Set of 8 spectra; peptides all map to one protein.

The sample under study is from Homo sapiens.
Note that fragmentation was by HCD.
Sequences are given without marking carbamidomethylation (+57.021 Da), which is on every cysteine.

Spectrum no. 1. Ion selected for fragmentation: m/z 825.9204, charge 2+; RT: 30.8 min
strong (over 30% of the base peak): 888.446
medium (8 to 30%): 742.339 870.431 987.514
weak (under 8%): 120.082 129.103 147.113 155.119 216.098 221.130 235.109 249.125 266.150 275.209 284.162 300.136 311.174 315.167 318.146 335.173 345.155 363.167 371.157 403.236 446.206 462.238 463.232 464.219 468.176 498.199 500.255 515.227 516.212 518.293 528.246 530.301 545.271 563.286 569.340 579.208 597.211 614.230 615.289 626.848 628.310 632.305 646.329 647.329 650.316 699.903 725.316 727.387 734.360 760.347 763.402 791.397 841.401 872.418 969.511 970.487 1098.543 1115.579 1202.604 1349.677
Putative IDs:
1. LSTFSQVPGSENEKK [0.99]
What each peak is: 120.08 -> immonium F, 129.10 -> y1-H2O, 147.11 -> y1, 216.10 -> int SQ, 221.13 -> int TF-CO, 235.11 -> int FS, 249.13 -> int TF, 275.21 -> y2, 284.16 -> b3-H2O, 315.17 -> int SQV, 345.16 -> int FSQ-H2O, 363.17 -> int FSQ, 371.16 -> int PGSE, 462.24 -> int FSQV, 464.22 -> int TFSQ, 518.29 -> y4, 763.40 -> b7, 791.40 -> y7, 870.43 -> y8-H2O, 888.45 -> y8, 969.51 -> y9-H2O, 970.49 -> y9-NH3, 987.51 -> y9, 1098.54 -> y10-NH3, 1115.58 -> y10, 1202.60 -> y11, 1349.68 -> y12

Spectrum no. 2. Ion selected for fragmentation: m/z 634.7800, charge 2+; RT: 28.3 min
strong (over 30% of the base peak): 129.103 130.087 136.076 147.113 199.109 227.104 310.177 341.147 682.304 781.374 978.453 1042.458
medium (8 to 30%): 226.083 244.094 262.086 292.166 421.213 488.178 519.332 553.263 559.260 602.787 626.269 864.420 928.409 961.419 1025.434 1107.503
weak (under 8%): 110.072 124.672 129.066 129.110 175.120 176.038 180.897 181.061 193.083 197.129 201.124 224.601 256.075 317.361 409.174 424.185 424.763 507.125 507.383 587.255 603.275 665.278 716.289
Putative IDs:
1. PENM[Oxidation]VENEYK [0.99]
What each peak is: 129.10 -> y1-H2O, 130.09 -> y1-NH3, 136.08 -> immonium Y, 147.11 -> y1, 199.11 -> a2, 226.08 -> int EN-H2O, 227.10 -> b2, 244.09 -> int EN, 262.09 -> int NM[Oxidation], 292.17 -> y2-H2O, 310.18 -> y2, 341.15 -> b3, 421.21 -> y3-H2O, 424.19 -> b4-CH4SO, 488.18 -> b4, 553.26 -> y4, 559.26 -> a5, 587.26 -> b5, 626.27 -> prec-NH3++, 665.28 -> y5-NH3, 682.30 -> y5, 716.29 -> b6, 781.37 -> y6, 928.41 -> y7, 978.45 -> y8-CH4SO, 1025.43 -> y8-NH3, 1042.46 -> y8, 1107.50 -> y9-CH4SO

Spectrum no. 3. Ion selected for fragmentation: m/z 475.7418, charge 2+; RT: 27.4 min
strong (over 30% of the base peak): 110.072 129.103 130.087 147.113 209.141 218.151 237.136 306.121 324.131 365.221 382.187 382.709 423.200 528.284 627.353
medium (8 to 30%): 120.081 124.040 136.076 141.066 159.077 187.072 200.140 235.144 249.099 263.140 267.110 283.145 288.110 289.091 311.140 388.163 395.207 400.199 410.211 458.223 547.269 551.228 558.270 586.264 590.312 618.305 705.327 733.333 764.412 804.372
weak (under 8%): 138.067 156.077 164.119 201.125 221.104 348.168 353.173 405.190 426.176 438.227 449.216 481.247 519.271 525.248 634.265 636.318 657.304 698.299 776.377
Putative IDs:
1. GEHVYFAK [0.99]
What each peak is: 110.07 -> immonium H, 120.08 -> immonium F, 129.10 -> y1-H2O, 130.09 -> y1-NH3, 136.08 -> immonium Y, 147.11 -> y1, 159.08 -> a2, 187.07 -> b2, 200.14 -> y2-H2O, 201.13 -> y2-NH3, 209.14 -> int HV-CO, 218.15 -> y2, 235.14 -> int VY-CO, 237.14 -> int HV, 249.10 -> int EH-H2O, 263.14 -> int VY, 267.11 -> int EH, 283.15 -> int YF-CO, 306.12 -> b3-H2O, 311.14 -> int YF, 324.13 -> b3, 365.22 -> y3, 382.71 -> y6++, 395.21 -> a4, 400.20 -> int HVY, 405.19 -> b4-H2O, 410.21 -> int VYF, 423.20 -> b4, 438.23 -> y7-H2O++, 481.25 -> int VYFA, 528.28 -> y4, 547.27 -> int HVYF, 558.27 -> a5, 586.26 -> b5, 627.35 -> y5, 733.33 -> b6, 764.41 -> y6, 776.38 -> a7, 804.37 -> b7

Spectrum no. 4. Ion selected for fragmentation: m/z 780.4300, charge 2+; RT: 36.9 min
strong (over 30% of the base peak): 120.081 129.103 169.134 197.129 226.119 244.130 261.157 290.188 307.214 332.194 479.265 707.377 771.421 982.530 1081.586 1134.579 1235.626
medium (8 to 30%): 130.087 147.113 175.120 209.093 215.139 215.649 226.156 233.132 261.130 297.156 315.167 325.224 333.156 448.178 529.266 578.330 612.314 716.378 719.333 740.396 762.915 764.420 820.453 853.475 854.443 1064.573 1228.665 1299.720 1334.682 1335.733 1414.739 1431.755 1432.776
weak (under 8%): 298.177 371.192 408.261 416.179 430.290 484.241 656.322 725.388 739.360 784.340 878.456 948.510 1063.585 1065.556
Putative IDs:
1. KPVTGEQIEVFANK [0.99]
What each peak is: 120.08 -> immonium F, 129.10 -> y1-H2O, 130.09 -> y1-NH3, 147.11 -> y1, 169.13 -> int PV-CO, 197.13 -> int PV, 226.16 -> b2, 244.13 -> y2-NH3, 261.16 -> y2, 298.18 -> int PVT, 307.21 -> b3-H2O, 315.17 -> y3-NH3, 325.22 -> b3, 332.19 -> y3, 333.16 -> int FAN, 371.19 -> int EQI, 408.26 -> b4-H2O, 416.18 -> int TGEQ, 479.27 -> y4, 484.24 -> int PVTGE, 578.33 -> y5, 707.38 -> y6, 716.38 -> y13++, 740.40 -> b7, 771.42 -> prec-H2O++, 820.45 -> y7, 853.48 -> b8, 948.51 -> y8, 982.53 -> b9, 1063.59 -> b10-H2O, 1064.57 -> b10-NH3, 1081.59 -> b10, 1134.58 -> y10, 1228.67 -> b11, 1235.63 -> y11, 1334.68 -> y12, 1414.74 -> y13-NH3, 1431.76 -> y13

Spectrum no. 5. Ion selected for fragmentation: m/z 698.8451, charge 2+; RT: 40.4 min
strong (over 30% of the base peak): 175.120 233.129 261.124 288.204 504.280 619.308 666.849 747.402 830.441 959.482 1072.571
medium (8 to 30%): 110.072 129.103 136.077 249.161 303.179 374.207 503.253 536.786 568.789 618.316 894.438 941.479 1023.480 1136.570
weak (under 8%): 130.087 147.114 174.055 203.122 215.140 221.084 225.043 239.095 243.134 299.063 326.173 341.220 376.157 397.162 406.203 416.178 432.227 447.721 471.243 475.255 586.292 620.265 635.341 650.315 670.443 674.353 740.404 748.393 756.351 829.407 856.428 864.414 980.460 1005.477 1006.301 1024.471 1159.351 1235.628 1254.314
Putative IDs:
1. PYLEM[Oxidation]KDSEIR [0.99]
What each peak is: 136.08 -> immonium Y, 175.12 -> y1, 215.14 -> int LE-CO, 233.13 -> a2, 243.13 -> int LE, 261.12 -> b2, 288.20 -> y2, 374.21 -> b3, 447.72 -> y7++, 475.26 -> a4, 503.25 -> b4, 504.28 -> y4, 536.79 -> y9-CH4SO++, 568.79 -> y9++, 586.29 -> b5-CH4SO, 618.32 -> y10-CH4SO++, 619.31 -> y5, 650.32 -> y10++, 666.85 -> prec-CH4SO++, 747.40 -> y6, 829.41 -> b7-CH4SO, 830.44 -> y7-CH4SO, 894.44 -> y7, 959.48 -> y8-CH4SO, 1005.48 -> y8-H2O, 1023.48 -> y8, 1072.57 -> y9-CH4SO, 1136.57 -> y9, 1235.63 -> y10-CH4SO

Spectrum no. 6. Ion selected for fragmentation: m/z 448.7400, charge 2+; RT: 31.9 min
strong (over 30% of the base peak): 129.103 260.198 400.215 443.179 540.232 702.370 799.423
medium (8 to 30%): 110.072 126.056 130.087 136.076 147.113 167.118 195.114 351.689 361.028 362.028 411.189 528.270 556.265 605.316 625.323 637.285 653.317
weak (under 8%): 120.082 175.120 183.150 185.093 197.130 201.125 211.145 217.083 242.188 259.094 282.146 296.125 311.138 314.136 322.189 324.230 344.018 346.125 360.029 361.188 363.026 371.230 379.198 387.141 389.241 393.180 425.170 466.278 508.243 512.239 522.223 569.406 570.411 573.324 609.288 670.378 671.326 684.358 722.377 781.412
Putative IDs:
1. PPPSEEIK [0.99]
What each peak is: 129.10 -> y1-H2O, 130.09 -> y1-NH3, 147.11 -> y1, 167.12 -> a2, 185.09 -> int PS, 195.11 -> b2, 217.08 -> int SE, 242.19 -> y2-H2O, 259.09 -> int EE, 260.20 -> y2, 282.15 -> int PPS, 296.13 -> int PSE-H2O, 314.14 -> int PSE, 346.13 -> int SEE, 351.69 -> y6++, 361.19 -> b4-H2O, 371.23 -> y3-H2O, 379.20 -> b4, 389.24 -> y3, 400.22 -> y7++, 411.19 -> int PPSE, 443.18 -> int PSEE, 508.24 -> b5, 540.23 -> int PPSEE, 556.27 -> int PSEEI, 605.32 -> y5, 609.29 -> a6, 637.29 -> b6, 653.32 -> int PPSEEI, 684.36 -> y6-H2O, 702.37 -> y6, 781.41 -> y7-H2O, 799.42 -> y7

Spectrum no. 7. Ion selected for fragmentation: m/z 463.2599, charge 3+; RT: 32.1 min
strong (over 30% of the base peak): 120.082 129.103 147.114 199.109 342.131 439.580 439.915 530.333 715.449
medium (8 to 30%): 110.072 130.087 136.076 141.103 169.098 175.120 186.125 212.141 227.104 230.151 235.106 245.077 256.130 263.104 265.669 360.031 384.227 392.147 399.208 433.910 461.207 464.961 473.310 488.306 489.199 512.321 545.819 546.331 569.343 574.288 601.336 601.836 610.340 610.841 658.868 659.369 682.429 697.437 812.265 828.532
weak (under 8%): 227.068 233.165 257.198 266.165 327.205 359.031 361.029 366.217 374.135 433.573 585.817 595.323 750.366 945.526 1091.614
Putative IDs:
1. APEDFLGKGPTKK [0.99]
What each peak is: 120.08 -> immonium F, 129.10 -> y1-H2O, 130.09 -> y1-NH3, 141.10 -> a2, 147.11 -> y1, 169.10 -> b2, 256.13 -> int GPT, 257.20 -> y2-H2O, 265.67 -> y5++, 327.21 -> int PTK, 342.13 -> int PED, 374.14 -> int EDF-H2O, 384.23 -> int KGPT, 392.15 -> int EDF, 439.58 -> y12+++, 439.92 -> y12+++ M+1, 473.31 -> y4, 488.31 -> y9++, 489.20 -> int PEDF, 512.32 -> y5-H2O, 530.33 -> y5, 545.82 -> y10++, 601.34 -> y11-H2O++, 601.84 -> y11-H2O++ M+1, 610.34 -> y11++, 610.84 -> y11++ M+1, 658.87 -> y12++, 659.37 -> y12++ M+1, 697.44 -> y7-H2O, 715.45 -> y7, 828.53 -> y8

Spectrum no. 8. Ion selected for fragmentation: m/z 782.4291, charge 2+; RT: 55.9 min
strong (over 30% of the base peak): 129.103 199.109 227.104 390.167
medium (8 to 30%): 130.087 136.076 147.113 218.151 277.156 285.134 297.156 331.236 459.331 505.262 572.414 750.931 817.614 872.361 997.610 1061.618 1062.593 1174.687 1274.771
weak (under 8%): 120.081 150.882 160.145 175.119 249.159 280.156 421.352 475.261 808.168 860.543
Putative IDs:
1. PEYLENM[Oxidation]VIKLAK [0.99]
What each peak is: 129.10 -> y1-H2O, 130.09 -> y1-NH3, 136.08 -> immonium Y, 147.11 -> y1, 199.11 -> a2, 218.15 -> y2, 227.10 -> b2, 249.16 -> int YL-CO, 277.16 -> int YL, 331.24 -> y3, 390.17 -> b3, 459.33 -> y4, 572.41 -> y5, 997.61 -> y9-CH4SO, 1174.69 -> y10

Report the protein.
THO complex subunit 1 (THOC1, Q96FV9).

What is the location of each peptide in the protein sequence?
LSTFSQVPGSENEKK (34-48), GEHVYFAK (293-300), APEDFLGKGPTKK (418-430), PENMVENEYK (476-485), PEYLENMVIKLAK (519-531), PPPSEEIK (534-541), KPVTGEQIEVFANK (567-580), PYLEMKDSEIR (590-600).

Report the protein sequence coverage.
The peptides include 92 of the 657 residues of the protein (14%).